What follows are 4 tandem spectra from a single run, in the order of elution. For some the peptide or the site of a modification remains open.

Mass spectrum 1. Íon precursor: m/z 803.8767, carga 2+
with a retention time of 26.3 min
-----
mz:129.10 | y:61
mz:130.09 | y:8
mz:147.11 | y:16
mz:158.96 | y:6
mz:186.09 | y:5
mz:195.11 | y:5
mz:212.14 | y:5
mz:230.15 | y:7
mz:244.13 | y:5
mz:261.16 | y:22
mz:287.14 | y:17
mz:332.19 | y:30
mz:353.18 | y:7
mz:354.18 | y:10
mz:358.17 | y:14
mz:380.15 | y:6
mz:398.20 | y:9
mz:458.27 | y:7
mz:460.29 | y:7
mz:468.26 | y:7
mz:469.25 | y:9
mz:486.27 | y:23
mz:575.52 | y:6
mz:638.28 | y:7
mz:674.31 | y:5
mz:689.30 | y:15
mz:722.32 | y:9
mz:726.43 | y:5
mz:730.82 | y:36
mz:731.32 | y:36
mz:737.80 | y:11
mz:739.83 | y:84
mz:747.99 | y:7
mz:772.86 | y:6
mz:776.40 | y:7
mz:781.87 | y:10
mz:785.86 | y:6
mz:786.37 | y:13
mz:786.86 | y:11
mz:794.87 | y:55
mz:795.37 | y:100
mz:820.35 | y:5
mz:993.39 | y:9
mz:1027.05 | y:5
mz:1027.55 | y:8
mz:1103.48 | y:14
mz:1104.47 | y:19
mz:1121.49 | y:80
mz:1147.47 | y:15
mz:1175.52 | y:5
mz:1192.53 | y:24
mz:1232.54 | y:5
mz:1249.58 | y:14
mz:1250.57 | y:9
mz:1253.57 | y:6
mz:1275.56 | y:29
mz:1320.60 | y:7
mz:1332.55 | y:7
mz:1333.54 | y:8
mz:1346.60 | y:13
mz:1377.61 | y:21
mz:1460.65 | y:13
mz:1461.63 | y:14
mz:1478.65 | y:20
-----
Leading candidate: KTGQAPGFSYTDANK, carrying a sodium ion in place of a proton (+21.982 Da) at an undetermined site (confidence 90%)
Species: Bos taurus
Peak identities: y1 +K at 147.11, y2 +N at 261.16, y3 +A at 332.19, y7 at 820.35, y10 +PGF at 1121.49, y11 +A at 1192.53, y13 +GQ at 1377.61, y13^2 at 689.30, y14 +T at 1478.65, y14^2 at 739.83, b2 +KT at 230.15, b5 +GQA at 486.27, b12 at 1275.56, b12^2 at 638.28, b13 +A at 1346.60, b14 +N at 1460.65, b14^2 at 730.82, y1-H2O at 129.10, y1-NH3 at 130.09, y2-NH3 at 244.13, y10-H2O at 1103.48, y10-NH3 at 1104.47, y14-NH3 at 1461.63, y14-NH3^2 at 731.32, b2-H2O at 212.14, b4-NH3 at 398.20, b5-H2O at 468.26, b5-NH3 at 469.25, b14-NH3^2 at 722.32, a5 at 458.27, p-H2O^2 at 794.87, p-NH3^2 at 795.37, int. GQ at 186.09, int. TGQ at 287.14, int. GQAP at 354.18, int. TGQA at 358.17

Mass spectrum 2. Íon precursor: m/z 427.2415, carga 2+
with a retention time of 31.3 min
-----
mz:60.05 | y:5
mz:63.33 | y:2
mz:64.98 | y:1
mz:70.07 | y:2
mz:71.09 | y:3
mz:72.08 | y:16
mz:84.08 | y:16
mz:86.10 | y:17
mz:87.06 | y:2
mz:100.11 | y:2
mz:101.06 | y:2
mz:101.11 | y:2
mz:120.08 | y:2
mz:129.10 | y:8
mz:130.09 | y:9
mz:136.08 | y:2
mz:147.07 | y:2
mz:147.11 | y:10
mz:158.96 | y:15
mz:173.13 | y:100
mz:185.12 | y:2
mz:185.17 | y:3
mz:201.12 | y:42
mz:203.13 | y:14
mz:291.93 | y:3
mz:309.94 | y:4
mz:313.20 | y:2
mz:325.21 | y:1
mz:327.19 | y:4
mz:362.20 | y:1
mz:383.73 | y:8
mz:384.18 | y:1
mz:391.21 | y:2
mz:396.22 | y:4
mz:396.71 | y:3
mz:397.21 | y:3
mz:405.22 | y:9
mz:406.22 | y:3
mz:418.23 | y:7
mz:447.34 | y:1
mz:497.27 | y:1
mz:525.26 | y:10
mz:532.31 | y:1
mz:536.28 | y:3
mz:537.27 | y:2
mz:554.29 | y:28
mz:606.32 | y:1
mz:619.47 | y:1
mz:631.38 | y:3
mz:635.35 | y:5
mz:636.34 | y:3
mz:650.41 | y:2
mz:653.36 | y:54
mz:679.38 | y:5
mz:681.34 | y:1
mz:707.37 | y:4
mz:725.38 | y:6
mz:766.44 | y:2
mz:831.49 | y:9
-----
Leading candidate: SIKEQVK plus a sodium ion in place of a proton (+21.982 Da), site not determined (confidence 85%)
Species: Homo sapiens
Peak identities: y1 +K at 147.11, y4 +E(na)QV at 525.26, y5 +K at 653.36, y5^2 at 327.19, y6 +I at 766.44, y6^2 at 383.73, b2 +SI at 201.12, b6 at 707.37, y1-H2O at 129.10, y1-NH3 at 130.09, y5-H2O at 635.35, a1 at 60.05, a2 at 173.13, a6 at 679.38, p-H2O^2 at 418.23, immonium V at 72.08, immonium K-NH3 at 84.08, immonium L/I at 86.10, immonium K at 101.11

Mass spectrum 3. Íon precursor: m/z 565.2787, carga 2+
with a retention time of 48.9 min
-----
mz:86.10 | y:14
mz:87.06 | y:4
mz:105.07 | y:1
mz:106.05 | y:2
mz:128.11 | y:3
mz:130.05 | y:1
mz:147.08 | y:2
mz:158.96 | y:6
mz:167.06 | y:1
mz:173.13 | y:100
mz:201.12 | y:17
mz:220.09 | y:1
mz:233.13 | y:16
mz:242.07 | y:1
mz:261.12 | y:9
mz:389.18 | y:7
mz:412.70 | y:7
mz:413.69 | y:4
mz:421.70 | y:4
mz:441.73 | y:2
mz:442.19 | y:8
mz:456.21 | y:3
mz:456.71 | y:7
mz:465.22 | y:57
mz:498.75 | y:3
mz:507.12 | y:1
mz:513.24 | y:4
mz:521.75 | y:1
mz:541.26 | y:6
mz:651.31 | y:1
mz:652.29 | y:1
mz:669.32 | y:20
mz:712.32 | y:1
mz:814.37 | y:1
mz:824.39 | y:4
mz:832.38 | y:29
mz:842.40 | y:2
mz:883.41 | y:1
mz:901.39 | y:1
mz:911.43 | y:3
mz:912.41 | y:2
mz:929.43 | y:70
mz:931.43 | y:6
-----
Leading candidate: not identified

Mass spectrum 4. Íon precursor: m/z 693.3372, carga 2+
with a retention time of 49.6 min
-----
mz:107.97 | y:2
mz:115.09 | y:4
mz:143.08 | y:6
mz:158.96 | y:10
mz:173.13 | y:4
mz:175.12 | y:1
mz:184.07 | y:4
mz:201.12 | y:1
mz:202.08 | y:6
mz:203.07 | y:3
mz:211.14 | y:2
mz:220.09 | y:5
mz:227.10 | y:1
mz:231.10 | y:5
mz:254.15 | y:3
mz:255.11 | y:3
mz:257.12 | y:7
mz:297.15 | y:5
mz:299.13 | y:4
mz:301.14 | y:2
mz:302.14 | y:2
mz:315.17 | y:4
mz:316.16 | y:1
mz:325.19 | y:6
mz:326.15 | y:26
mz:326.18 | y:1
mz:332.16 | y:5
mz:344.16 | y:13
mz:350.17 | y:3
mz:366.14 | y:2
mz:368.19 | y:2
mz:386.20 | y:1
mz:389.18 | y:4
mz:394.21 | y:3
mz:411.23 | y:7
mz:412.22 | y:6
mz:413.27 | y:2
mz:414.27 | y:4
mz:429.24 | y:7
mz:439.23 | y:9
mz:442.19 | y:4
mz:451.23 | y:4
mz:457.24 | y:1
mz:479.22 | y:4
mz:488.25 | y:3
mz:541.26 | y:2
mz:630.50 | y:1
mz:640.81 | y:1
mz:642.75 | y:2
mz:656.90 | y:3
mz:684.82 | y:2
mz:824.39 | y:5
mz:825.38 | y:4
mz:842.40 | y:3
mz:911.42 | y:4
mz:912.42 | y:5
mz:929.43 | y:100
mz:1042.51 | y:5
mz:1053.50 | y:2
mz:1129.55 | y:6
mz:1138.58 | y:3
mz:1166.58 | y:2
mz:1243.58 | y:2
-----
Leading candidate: unknown

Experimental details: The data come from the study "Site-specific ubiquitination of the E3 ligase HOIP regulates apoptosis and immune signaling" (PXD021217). Sample from Homo sapiens. Recorded for this sample: strain: HEK293T; material: cells; extract: GST-linear TUBE pulldown, in-gel tryptic digest. Proteolysis: trypsin. Fragmentation by HCD; spectra measured on Q Exactive.